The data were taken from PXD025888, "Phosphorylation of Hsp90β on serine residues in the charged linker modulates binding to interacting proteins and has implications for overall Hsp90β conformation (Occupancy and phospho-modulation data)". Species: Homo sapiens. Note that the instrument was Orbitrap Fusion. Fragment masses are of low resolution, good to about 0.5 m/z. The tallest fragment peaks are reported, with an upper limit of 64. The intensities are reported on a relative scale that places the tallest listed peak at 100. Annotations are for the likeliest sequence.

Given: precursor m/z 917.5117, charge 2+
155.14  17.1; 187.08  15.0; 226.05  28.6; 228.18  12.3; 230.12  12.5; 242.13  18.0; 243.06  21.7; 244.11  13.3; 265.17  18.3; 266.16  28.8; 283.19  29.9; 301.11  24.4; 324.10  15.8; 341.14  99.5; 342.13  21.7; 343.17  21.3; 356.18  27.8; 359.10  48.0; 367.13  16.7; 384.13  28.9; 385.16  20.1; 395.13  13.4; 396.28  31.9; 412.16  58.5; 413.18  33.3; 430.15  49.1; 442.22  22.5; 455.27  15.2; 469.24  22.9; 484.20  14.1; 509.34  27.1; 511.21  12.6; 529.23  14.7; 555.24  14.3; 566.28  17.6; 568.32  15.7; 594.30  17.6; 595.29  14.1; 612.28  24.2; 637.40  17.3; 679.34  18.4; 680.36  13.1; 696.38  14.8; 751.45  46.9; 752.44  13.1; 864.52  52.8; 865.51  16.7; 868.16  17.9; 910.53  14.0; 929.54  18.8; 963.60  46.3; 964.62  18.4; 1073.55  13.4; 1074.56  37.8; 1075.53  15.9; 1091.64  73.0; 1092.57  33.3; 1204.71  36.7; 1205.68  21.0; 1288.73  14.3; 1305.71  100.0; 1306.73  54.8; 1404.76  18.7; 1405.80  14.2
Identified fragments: 155.14 (y(1)); 283.19 (y(2)); 396.28 (y(3)); 509.34 (y(4)); 637.40 (y(5)); 751.45 (y(6)); 864.52 (y(7)); 963.60 (y(8)); 1091.64 (y(9)); 1204.71 (y(10)); 1305.71 (y(11)); 1404.76 (y(12)); 244.11 (b(2)); 359.10 (b(3)); 430.15 (b(4)); 529.23 (b(5)); 265.17 (y(2)-H2O); 266.16 (y(2)-NH3); 1288.73 (y(11)-NH3); 226.05 (b(2)-H2O); 341.14 (b(3)-H2O); 412.16 (b(4)-H2O); 511.21 (b(5)-H2O); 612.28 (b(6)-H2O); 752.44 (y(6) M+1); 865.51 (y(7) M+1); 964.62 (y(8) M+1); 1092.57 (y(9) M+1); 1205.68 (y(10) M+1); 1306.73 (y(11) M+1); 1405.80 (y(12) M+1)
Possible peptides:
1) ENDAVTIQVLNQLIQK[+8.0142] [99%]
Formula: C73[13C]6H136N20[15N]2O27 | Mass error: +0.1 ppm | Matched intensity: 63% | Protein match: Vacuolar protein sorting-associated protein 35 (VPS35, Q96QK1) | Location: 734-749 | Observed mass: 1833.009 Da